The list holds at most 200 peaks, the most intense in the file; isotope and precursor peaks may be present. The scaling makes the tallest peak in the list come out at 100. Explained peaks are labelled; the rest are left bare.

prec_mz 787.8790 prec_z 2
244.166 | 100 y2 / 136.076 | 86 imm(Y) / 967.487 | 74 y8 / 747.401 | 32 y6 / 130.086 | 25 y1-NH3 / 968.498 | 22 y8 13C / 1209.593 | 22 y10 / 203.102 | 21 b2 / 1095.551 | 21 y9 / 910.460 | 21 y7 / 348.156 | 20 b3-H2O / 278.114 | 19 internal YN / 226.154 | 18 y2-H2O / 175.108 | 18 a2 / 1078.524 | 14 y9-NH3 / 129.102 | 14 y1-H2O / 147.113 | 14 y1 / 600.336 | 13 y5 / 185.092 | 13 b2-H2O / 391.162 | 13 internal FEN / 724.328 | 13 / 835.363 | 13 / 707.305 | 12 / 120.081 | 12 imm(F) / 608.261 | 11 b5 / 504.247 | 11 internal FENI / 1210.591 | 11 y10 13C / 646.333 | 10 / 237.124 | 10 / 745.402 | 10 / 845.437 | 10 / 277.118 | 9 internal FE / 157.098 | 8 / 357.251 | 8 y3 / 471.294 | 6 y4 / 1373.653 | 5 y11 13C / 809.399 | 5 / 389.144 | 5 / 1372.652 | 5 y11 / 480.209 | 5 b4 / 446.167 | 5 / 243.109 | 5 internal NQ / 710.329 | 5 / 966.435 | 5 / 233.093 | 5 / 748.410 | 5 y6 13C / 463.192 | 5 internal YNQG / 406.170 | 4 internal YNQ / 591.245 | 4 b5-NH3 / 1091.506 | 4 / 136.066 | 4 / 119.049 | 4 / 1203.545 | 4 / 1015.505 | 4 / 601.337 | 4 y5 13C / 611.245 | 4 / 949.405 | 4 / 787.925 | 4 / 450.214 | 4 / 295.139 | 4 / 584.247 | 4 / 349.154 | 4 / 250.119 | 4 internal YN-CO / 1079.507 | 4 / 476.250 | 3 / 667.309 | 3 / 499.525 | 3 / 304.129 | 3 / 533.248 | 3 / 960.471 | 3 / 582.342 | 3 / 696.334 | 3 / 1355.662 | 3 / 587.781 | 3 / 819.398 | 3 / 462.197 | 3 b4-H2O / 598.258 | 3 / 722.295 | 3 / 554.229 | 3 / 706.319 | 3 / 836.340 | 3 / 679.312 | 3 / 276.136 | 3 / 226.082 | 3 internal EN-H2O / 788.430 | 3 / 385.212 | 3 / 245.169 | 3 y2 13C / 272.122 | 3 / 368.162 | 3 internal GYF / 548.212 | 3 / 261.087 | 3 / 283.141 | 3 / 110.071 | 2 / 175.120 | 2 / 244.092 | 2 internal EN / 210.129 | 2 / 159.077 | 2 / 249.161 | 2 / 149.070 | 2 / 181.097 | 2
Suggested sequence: TTYNQGYFENIPK
P(correct): 99%
Next best: n/a
Formula: C72H103N17O23 | Explained intensity: 74% | Cleavages seen: 11 of 12 | Source protein: Stabilizer of axonemal microtubules 4 (SAXO4, Q7Z5V6) | Position in protein: 343-355 | Protein's organism: Homo sapiens | Neutral mass: 1573.743 Da | Order not shown by the fragments: none

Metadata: Taxon: Homo sapiens. Fragmentation = HCD.